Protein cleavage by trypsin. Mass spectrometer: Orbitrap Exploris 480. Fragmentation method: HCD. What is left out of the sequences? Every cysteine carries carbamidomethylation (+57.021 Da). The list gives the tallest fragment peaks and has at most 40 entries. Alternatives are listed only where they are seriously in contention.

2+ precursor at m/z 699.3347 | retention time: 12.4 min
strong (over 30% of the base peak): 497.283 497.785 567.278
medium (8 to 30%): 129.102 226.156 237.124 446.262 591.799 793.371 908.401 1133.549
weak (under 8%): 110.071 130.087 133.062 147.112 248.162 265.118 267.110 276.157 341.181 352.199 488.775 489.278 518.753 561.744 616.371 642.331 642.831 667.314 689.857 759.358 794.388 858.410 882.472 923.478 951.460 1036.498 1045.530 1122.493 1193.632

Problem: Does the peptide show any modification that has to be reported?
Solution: No.

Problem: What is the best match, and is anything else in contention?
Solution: TYPKDPYQEEK [99%]

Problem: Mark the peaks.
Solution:
* 129.10 = y1-H2O
* 130.09 = y1-NH3
* 147.11 = y1
* 237.12 = a2
* 265.12 = b2
* 276.16 = y2
* 341.18 = int(PKD)
* 518.75 = y8²⁺
* 567.28 = y9²⁺
* 793.37 = y6
* 908.40 = y7
* 1036.50 = y8
* 1133.55 = y9
Likely co-fragmented peptide: LTHYHEGLPTTK (2+, m/z 698.87): y2 248.16, b3 352.20, y4 446.26, y6 616.37, y8 882.47, y9 1045.53